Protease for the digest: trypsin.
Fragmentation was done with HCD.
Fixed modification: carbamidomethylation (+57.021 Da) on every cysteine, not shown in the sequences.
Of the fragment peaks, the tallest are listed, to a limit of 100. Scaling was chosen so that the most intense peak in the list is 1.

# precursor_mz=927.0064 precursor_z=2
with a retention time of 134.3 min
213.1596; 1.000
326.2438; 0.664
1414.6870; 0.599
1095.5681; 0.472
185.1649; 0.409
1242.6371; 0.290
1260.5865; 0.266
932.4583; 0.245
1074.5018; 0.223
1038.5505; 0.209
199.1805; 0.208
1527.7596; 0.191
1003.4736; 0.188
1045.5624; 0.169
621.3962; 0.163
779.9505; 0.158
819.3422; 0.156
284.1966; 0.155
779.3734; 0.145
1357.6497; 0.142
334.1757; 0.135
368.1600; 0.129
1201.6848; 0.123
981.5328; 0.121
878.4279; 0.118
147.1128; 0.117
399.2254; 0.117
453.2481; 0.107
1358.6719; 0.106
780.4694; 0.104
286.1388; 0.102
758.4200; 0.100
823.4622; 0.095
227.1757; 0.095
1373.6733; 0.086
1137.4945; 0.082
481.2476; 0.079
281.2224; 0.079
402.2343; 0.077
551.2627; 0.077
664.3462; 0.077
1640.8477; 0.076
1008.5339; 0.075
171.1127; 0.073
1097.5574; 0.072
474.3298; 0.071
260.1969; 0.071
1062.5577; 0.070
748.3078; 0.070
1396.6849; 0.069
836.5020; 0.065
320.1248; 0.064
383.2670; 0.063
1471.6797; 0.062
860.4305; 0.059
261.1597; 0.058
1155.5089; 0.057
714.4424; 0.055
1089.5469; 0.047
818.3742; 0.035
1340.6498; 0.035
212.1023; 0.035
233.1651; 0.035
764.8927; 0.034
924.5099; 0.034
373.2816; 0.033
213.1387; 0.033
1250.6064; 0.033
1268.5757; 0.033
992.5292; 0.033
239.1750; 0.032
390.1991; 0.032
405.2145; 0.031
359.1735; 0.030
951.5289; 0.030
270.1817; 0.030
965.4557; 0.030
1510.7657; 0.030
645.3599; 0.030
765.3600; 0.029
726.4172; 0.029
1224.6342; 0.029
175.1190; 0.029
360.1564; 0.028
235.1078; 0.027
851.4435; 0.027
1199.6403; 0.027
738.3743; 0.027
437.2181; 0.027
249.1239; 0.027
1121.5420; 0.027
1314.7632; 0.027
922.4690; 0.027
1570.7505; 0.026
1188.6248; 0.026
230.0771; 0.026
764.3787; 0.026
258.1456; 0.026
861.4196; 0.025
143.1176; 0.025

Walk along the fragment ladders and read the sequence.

With m/z 927.0064 and charge 2+, the precursor has a neutral mass of 1851.998 Da.

From the C-terminus, the y series, with water plus one proton (19.018) as its origin:
y1 147.1128: +128.0950 = K
y2 260.1969: +113.0841 = L/I
y3 373.2816: +113.0847 = L/I
y4 474.3298: +101.0482 = T
y5 621.3962: +147.0664 = F
y7 823.4622: +202.0660 = perhaps A + M, or D + S (order unknown)
y8 924.5099: +101.0477 = T
y9 981.5328: +57.0229 = G
y10 1038.5505: +57.0177 = G
y11 1095.5681: +57.0176 = G
y12 1242.6371: +147.0690 = F
y13 1357.6497: +115.0126 = D
y14 1414.6870: +57.0373 = G
y15 1527.7596: +113.0726 = L/I
y16 1640.8477: +113.0881 = L/I
Difference between MH+ and the last y ion: 212.16 = perhaps L/I + V (order unknown)

b series, read from the N-terminus, beginning at a proton (1.007):
b2 213.1596: +212.1523 = perhaps L/I + V (order unknown)
b3 326.2438: +113.0842 = L/I

These singly charged ions give only part of the sequence: <gap 212.1523>LLGDFGGGT<gap 202.0660>FTLLK. Leu and Ile weigh the same, so both are written L.

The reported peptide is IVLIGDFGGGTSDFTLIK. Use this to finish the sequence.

212.1523 = IV (calculated 212.152)
202.0660 = SD (calculated 202.059)
The peptide's calculated mass is 1851.998 Da.

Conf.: 99%
Annotated peaks:
213.1596,b2
326.2438,b3
1414.6870,y14
1095.5681,y11
185.1649,a2
1242.6371,y12
1038.5505,y10
199.1805,LI-CO internal
1527.7596,y15
621.3962,y5
284.1966,LIG internal
1357.6497,y13
981.5328,y9
147.1128,y1
399.2254,LIGD internal
286.1388,IGD internal
823.4622,y7
227.1757,LI internal
1640.8477,y16
474.3298,y4
260.1969,y2
1396.6849,y14-H2O
320.1248,GDF internal
383.2670,VLIG internal
1340.6498,y13-NH3
924.5099,y8
373.2816,y3
1224.6342,y12-H2O
249.1239,FT internal
764.3787,y15 2+
Further peaks fit a co-eluting peptide: IGYFIWAALANDEDQK (2+, m/z 927.46): b2 171.1127, b3 334.1757, y3 390.1991, b4 481.2476, y6 748.3078, y7 819.3422, b7 851.4435, y9 1003.4736, y10 1074.5018, y11 1260.5865, y12 1373.6733